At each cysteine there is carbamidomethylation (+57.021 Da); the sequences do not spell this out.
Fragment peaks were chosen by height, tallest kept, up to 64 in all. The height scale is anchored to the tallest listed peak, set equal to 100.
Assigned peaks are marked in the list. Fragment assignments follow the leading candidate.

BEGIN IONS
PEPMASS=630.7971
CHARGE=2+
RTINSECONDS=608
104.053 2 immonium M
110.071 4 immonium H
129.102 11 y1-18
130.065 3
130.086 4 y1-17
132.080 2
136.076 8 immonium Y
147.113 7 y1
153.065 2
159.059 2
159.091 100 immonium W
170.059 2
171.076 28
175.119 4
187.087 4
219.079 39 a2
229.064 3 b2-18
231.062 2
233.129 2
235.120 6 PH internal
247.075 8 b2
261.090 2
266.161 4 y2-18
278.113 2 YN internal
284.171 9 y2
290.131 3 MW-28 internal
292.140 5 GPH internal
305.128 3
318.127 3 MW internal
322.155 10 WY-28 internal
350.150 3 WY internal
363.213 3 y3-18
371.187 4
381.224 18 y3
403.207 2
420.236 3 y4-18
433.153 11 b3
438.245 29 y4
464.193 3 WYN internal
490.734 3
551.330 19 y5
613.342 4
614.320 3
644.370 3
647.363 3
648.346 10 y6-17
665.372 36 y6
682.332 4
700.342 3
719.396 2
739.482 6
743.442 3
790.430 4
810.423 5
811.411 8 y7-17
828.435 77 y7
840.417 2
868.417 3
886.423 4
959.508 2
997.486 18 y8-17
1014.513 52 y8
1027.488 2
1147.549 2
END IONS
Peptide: DMWYNLGPHK [confident]
Chemical formula: C58H81N15O15S | Calculated monoisotopic mass: 1259.5757 Da | Precursor mass error: +3.1 ppm | Explained intensity: 81% | Bond coverage: 8 of 9 | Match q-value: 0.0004 | Measured neutral mass: 1259.580 Da | Stretches of unproven order: D1-M2

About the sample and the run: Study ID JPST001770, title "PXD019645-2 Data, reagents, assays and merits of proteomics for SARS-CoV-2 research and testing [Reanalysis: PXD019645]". Protease: trypsin. The instrument used was Orbitrap Fusion Lumos.